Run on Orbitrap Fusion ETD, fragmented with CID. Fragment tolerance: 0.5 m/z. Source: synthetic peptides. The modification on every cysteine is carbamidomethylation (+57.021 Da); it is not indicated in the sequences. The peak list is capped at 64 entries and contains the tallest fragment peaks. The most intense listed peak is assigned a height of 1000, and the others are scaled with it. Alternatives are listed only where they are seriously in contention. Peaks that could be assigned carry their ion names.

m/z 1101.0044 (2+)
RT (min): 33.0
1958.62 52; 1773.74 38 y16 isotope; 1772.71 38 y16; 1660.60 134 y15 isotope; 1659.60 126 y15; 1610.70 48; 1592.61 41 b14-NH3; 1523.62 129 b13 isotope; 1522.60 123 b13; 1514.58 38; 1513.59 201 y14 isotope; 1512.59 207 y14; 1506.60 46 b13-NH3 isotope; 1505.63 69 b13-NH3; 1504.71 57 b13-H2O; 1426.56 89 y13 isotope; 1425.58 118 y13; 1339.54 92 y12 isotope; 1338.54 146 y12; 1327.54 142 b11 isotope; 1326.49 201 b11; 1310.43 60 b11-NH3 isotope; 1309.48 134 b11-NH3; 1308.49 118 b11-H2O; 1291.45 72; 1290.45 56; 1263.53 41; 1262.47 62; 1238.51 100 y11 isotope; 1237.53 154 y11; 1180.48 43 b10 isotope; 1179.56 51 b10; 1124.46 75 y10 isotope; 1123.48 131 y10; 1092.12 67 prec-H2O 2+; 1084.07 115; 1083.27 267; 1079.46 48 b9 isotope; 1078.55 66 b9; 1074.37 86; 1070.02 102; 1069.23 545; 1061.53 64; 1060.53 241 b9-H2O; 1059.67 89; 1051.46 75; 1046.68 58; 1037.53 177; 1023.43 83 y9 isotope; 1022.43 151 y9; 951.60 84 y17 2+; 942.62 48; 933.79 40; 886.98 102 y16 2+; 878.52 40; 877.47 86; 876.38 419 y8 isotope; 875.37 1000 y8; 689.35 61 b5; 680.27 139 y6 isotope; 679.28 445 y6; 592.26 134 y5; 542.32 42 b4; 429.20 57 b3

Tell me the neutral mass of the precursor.
Result 2199.994 Da; calc: (m/z − 1.00728) × 2.

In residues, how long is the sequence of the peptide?
Length: 19 residues.

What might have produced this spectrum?
1) WIEIM(ox)SSTNTM(ox)PVSSCTPK - near certain